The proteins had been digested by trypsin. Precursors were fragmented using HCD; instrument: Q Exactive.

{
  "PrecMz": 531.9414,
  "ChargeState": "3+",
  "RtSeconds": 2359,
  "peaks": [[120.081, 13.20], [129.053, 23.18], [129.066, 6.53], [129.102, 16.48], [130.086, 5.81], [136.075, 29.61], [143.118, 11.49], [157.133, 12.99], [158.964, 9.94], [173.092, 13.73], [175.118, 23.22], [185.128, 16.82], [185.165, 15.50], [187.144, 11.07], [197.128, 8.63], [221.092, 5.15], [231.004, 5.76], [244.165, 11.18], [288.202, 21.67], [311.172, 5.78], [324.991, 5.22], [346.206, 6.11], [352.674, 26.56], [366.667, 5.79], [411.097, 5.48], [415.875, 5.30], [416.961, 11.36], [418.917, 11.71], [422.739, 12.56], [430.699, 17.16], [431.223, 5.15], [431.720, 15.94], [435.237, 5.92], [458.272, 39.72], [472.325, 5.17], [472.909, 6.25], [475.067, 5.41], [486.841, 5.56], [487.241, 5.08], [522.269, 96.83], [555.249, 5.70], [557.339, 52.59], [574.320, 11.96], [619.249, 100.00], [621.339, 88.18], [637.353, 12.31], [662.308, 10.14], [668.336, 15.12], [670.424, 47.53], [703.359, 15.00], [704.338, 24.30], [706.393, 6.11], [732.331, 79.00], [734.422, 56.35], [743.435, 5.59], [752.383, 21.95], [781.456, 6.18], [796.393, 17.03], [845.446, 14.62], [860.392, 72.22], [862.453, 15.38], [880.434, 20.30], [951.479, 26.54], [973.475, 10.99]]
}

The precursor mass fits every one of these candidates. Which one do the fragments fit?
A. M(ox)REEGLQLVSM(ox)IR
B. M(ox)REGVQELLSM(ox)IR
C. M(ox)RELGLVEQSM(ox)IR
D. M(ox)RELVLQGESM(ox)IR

Choice A (M(ox)REEGLQLVSM(ox)IR).

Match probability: 99%
Peak assignments:
  175.118 y1
  288.202 y2
  435.237 y3
  522.269 y4
  621.339 y5
  311.172 y5++
  734.422 y6
  619.249 b5
  732.331 b6
  366.667 b6++
  860.392 b7
  430.699 b7++
  973.475 b8
  487.241 b8++
  458.272 y4-CH4SO
  557.339 y5-CH4SO
  670.424 y6-CH4SO
  845.446 y7-NH3
  422.739 y7-H2O++
  555.249 b5-CH4SO
  668.336 b6-CH4SO
  796.393 b7-CH4SO
  704.338 a6